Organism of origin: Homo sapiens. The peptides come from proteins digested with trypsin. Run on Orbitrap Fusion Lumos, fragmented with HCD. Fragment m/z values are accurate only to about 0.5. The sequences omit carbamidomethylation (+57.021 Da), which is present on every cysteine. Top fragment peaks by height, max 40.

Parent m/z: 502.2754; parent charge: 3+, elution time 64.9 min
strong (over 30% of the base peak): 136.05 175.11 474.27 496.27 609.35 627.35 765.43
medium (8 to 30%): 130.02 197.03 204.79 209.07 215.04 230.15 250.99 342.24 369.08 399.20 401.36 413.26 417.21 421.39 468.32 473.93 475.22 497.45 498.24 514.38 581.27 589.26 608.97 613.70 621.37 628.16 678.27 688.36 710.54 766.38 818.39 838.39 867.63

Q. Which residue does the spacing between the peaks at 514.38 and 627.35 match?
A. The gap amounts to 112.97; the matching residue is leucine or isoleucine (L/I) at residue mass 113.08.

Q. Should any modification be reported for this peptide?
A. No, nothing to report.

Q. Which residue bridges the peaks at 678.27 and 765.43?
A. Peak-to-peak difference 87.16; matches serine (S), residue mass 87.03.

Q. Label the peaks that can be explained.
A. y1 = 175.11 | y3-H2O = 399.20 | y3 = 417.21 | y4 = 474.27 | y4 iso1 = 475.22 | b4 = 514.38 | b5-H2O = 609.35 | y5 = 621.37 | b5 = 627.35 | b5 iso1 = 628.16 | y6 = 678.27 | y12++ = 688.36 | y7 = 765.43 | y7 iso1 = 766.38

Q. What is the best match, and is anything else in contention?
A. ELDRLLSGFGLER, very high

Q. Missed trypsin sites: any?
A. 1 missed: after R4.